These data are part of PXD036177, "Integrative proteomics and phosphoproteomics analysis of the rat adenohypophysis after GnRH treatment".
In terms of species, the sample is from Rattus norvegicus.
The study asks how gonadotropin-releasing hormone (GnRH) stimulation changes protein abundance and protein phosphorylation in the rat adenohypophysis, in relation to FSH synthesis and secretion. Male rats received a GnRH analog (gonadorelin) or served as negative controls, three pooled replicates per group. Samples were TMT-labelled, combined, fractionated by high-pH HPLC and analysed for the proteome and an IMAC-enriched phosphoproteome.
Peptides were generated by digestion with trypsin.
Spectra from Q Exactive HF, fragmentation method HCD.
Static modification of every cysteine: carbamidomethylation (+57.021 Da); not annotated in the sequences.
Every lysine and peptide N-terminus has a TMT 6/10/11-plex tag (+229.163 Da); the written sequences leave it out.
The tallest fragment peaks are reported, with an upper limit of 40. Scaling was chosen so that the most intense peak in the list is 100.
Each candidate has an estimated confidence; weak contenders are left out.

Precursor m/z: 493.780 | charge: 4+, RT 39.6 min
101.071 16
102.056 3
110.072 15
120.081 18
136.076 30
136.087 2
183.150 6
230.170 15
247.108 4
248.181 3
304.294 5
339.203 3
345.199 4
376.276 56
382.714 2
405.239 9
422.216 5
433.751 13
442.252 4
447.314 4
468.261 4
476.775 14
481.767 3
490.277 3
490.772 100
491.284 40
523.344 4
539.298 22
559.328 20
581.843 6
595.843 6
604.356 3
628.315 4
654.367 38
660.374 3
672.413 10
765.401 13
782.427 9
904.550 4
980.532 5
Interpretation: LTDIHGNPLQYDK
Confidence: 99%
Monoisotopic mass: 1971.0831 Da | Intensity explained: 74% | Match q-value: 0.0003 | Neutral mass: 1971.091 Da | Residues the ladder does not order: L1-D3, Y11-D12
Interpreted peaks:
b7^2 490.772
y1 376.276
y3 654.367
immonium Y 136.076
b8^2 539.298
b3 559.328
immonium Q 101.071
immonium H 110.072
whole tag 230.170
y4-NH3 765.401
b6^2 433.751
b4 672.413
y4 782.427
b5^2 405.239
b9^2 595.843
internal-IHGN 422.216
b7 980.532
internal-PLQ 339.203
b7-H2O^2 481.767
y4-H2O^2 382.714